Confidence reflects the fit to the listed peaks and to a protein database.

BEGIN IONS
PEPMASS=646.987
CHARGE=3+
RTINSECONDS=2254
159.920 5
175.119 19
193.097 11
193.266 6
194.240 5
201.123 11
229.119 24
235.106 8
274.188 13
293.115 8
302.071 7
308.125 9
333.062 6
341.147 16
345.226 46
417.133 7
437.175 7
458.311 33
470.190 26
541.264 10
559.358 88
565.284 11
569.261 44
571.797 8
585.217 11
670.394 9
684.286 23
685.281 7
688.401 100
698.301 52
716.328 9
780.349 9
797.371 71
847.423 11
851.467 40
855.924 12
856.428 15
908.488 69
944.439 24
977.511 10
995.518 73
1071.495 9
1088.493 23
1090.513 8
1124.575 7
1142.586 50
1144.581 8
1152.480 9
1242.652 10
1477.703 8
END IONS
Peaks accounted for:
mz,ion
175.12,y1
201.12,a2
229.12,b2
235.11,internal FS
274.19,y2
293.12,internal YE
308.13,internal SGY
341.15,internal PDQ
345.23,y3
458.31,y4
470.19,internal PDQE
541.26,a5
559.36,y5
569.26,b5
571.80,y10^2+
670.39,y6-18
688.40,y6
698.30,b6
716.33,internal PDQEVF
780.35,b7-17
797.37,b7
851.47,y7
855.92,y15^2+
856.43,y15^2+ iso1
908.49,y8
944.44,b8
977.51,y9-18
995.52,y9
1088.49,b10
1124.58,y10-18
1142.59,y10
Assignment: IDPDQEVFSGYETIAVR (secure, 99%)
Mods: none
Explained intensity: 85%
Cleavages seen: 13 of 16
Protein: Aminopeptidase (pepN, A0A0D8FXE1)
Position in protein: 24-40
Organism: Ferrimicrobium acidiphilum
Measured neutral mass: 1937.939 Da
Cleavage: one end was not made by the enzyme
Order not fixed by the main ion series: I1-D2, P3-Q5

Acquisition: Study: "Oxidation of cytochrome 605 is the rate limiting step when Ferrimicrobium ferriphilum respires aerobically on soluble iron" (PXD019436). Origin (species): Ferrimicrobium acidiphilum DSM 19497. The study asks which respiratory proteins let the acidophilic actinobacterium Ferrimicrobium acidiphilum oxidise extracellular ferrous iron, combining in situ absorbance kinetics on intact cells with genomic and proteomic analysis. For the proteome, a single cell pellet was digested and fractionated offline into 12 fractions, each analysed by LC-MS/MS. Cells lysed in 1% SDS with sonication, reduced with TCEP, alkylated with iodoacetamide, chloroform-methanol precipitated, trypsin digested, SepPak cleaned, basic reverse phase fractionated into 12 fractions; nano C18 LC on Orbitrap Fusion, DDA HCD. Recorded for this sample: strain: DSM 19497; material: cells. Peptides were produced with trypsin as the protease. MS2 spectra: HCD, acquired on Orbitrap Fusion.